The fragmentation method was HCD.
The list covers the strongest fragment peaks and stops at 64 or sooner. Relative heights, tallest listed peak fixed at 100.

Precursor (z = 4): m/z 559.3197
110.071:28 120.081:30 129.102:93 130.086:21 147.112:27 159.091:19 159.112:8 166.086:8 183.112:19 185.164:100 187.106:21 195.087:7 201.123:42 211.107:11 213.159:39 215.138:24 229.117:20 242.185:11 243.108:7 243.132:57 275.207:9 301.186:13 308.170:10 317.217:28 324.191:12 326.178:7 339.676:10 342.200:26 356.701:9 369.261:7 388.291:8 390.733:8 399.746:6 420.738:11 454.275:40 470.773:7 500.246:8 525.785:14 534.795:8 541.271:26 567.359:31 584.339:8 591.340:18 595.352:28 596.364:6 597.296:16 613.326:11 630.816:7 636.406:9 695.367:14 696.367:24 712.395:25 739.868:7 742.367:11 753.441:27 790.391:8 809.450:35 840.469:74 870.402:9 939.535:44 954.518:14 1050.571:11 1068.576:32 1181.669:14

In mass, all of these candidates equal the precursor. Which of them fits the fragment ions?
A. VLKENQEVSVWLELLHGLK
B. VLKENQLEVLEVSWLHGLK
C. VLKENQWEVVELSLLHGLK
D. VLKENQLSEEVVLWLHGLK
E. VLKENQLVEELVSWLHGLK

Select B (VLKENQLEVLEVSWLHGLK).

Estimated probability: 0.99
Assignments:
  147.112 y1
  317.217 y3
  159.112 y3²⁺
  454.275 y4
  567.359 y5
  753.441 y6
  840.469 y7
  420.738 y7²⁺
  939.535 y8
  1068.576 y9
  534.795 y9²⁺
  1181.669 y10
  591.340 y10²⁺
  213.159 b2
  584.339 b5
  712.395 b6
  356.701 b6²⁺
  954.518 b8
  129.102 y1-H2O
  130.086 y1-NH3
  242.185 y2-H2O
  1050.571 y9-H2O
  525.785 y9-H2O²⁺
  695.367 b6-NH3
  185.164 a2
  187.106 internal VS
  195.087 internal HG
  201.123 internal EV-CO
  211.107 internal EV-H2O
  215.138 internal LE-CO
  229.117 internal EV
  243.108 internal NQ
  243.132 internal LE
  308.170 internal LHG
  324.191 internal LEV-H2O
  342.200 internal LEV
  500.246 internal KENQ
  110.071 Imm-H
  159.091 Imm-W